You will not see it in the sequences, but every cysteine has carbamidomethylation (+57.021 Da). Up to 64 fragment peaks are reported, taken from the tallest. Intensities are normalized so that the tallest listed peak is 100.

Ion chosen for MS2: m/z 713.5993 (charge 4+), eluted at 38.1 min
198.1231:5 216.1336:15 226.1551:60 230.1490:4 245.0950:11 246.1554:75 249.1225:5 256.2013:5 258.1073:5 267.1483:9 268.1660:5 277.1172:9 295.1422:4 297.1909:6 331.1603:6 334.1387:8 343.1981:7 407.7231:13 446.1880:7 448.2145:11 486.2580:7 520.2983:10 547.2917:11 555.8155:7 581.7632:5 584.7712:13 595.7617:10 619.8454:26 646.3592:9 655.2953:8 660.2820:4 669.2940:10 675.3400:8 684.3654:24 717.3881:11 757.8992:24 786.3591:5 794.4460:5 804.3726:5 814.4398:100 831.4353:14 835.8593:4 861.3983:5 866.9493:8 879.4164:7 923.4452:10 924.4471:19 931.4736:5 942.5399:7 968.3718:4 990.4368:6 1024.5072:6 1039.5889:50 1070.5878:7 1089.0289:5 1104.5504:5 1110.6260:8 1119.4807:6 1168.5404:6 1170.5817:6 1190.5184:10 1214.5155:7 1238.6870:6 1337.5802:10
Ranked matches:
1. SKDDTKEGEEAFFEGAAPKPAVVSDAR [99%]
Elemental formula: C123H191N33O45
Monoisotopic mass: 2850.3672 Da
Mass error: +0.3 ppm
Share of listed intensity explained: 81%
Bonds covered: 21 of 26
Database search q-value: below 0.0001
Taxon: Phaeodactylum tricornutum
Interpreted peaks: b2-H2O 198.12, b2 216.13, PK internal 226.16, TK internal 230.15, y2 246.16, FE-CO internal 249.12, EGA internal 258.11, FF-CO internal 267.15, PAV internal 268.17, FE internal 277.12, FF internal 295.14, APK internal 297.19, b3 331.16, FEG internal 334.14, y8^2 407.72, b4 446.19, y4 448.21, y10^2 520.30, y11^2 555.82, b11^2 595.76, y13^2 619.85, y6 646.36, b12^2 669.29, y14^2 684.37, y7 717.39, y15^2 757.90, b7-H2O 786.36, b7 804.37, y8 814.44, y16^2 831.44, b15^2 835.86, b8 861.40, y17^2 866.95, y25^3 879.42, y18^2 931.47, y9 942.54, b9 990.44, y20^2 1024.51, y10 1039.59, y21^2 1089.03, y11 1110.63, b10 1119.48, b11 1190.52, y13 1238.69, b12 1337.58

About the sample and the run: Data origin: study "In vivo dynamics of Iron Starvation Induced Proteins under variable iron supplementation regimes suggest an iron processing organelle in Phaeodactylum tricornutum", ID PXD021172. Sample species: Phaeodactylum tricornutum. Sample conditions: material: cells. Proteins were subjected to digestion with trypsin. The peptides were measured on Q Exactive Plus.